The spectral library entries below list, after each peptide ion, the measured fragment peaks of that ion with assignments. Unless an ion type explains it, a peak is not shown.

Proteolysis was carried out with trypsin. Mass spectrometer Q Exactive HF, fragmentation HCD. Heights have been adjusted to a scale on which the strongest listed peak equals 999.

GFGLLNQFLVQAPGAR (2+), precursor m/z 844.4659
101.071(652) imm. Q
120.080(999) imm. F
175.118(631) y1
177.102(249) a2
185.164(304) int(LV-CO)
200.138(374) int(LN-CO)
205.097(276) b2
213.159(342) int(LV)
228.133(421) int(LN)
243.110(295) int(NQ)
262.118(741) b3
341.217(226) int(LLN)
347.206(365) a4
375.200(307) b4
400.228(731) y4
471.264(400) y5
599.323(642) y6
698.391(606) y7
713.360(265) b7-NH3
811.477(615) y8
958.545(822) y9
1086.592(384) y10
1200.643(907) y11
1313.724(307) y12
Reliability: firm, 99%

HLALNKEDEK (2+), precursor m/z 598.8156
102.055(38) imm. E
110.071(999) imm. H
129.102(368) y1-H2O
130.086(117) y1-NH3
147.112(190) y1
157.133(52) int(LA-CO)
185.128(52) int(LA)
223.154(642) a2
243.145(75) int(NK)
251.149(540) b2
258.144(146) y2-H2O
276.154(113) y2
304.176(109) b3-H2O
322.186(87) b3
391.182(46) y3
435.271(35) b4
520.222(38) y4
589.807(36) prec-H2O^2
648.318(38) y5
762.360(65) y6
875.438(55) y7
921.475(46) b8
946.479(254) y8
1059.560(85) y9
Reliability: firm, 99%